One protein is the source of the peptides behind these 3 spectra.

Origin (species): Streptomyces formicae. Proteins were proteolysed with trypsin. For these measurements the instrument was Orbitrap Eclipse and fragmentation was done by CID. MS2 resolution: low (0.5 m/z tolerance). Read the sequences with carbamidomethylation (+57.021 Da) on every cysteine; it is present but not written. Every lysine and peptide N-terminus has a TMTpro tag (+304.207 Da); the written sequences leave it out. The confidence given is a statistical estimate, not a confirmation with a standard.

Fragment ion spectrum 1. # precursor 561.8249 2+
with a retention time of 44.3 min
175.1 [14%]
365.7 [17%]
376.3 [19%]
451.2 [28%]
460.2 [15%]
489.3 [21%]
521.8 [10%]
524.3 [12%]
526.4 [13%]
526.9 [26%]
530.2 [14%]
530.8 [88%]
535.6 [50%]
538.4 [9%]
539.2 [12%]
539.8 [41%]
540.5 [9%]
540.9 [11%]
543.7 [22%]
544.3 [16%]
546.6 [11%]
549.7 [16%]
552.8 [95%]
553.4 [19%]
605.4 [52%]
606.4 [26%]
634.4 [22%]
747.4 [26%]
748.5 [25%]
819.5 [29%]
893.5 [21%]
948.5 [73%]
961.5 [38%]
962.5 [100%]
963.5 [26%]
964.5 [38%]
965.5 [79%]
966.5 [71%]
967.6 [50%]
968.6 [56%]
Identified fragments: 175.1 = y1, 634.4 = y6, 747.4 = y7, 376.3 = b1, 489.3 = b2, 819.5 = b6, 948.5 = b7, 552.8 = parent-H2O^2
Assignment: ALTSAAER, very high, 98%

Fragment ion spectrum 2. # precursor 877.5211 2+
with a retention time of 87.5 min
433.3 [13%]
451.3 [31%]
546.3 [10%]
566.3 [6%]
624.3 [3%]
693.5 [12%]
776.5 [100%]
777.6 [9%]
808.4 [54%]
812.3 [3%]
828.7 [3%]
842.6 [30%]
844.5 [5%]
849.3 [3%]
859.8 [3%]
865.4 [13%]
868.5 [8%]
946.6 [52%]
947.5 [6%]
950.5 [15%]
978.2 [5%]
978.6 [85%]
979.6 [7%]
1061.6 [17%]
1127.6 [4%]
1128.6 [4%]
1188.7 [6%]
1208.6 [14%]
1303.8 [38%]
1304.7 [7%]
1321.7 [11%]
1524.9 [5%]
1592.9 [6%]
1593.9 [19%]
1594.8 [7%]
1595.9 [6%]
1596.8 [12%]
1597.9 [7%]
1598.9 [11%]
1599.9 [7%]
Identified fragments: 451.3 = y1, 566.3 = y2, 776.5 = y4, 946.6 = y6, 1061.6 = y7, 1208.6 = y8, 1321.7 = y9, 433.3 = b1, 546.3 = b2, 693.5 = b3, 808.4 = b4, 865.4 = b5, 978.6 = b6, 1188.7 = b8, 1303.8 = b9, 950.5 = a6, 868.5 = parent-H2O^2, 777.6 = y4 M+1, 947.5 = y6 M+1, 979.6 = b6 M+1
Assignment: QLFDGIPLDK, very high, 99%

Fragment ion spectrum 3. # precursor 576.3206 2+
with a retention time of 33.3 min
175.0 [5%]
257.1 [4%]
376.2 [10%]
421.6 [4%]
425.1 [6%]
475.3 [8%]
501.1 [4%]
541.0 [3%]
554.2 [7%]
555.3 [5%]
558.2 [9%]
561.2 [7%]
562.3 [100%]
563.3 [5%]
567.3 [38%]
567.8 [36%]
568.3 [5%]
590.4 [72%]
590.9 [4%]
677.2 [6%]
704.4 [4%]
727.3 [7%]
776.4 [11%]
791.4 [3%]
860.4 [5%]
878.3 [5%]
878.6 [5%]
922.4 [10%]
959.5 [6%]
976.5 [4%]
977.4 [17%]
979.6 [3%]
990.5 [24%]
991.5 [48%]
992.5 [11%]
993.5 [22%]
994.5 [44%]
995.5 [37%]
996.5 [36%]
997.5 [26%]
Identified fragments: 175.0 = y1, 562.3 = y5, 677.2 = y6, 776.4 = y7, 376.2 = b1, 475.3 = b2, 590.4 = b3, 704.4 = b4, 791.4 = b5, 878.3 = b6, 977.4 = b7, 257.1 = y2-NH3, 860.4 = b6-H2O, 959.5 = b7-H2O, 567.3 = parent-H2O^2, 563.3 = y5 M+1
Assignment: AVDNSSVR, very high, 99%

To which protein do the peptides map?
methylmalonyl-CoA mutase (KY5_0406, A0A291Q1Q7).

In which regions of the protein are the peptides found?
QLFDGIPLDK (154-163), AVDNSSVR (485-492), ALTSAAER (517-524).

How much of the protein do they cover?
They account for 26 of the protein's 733 residues (4%).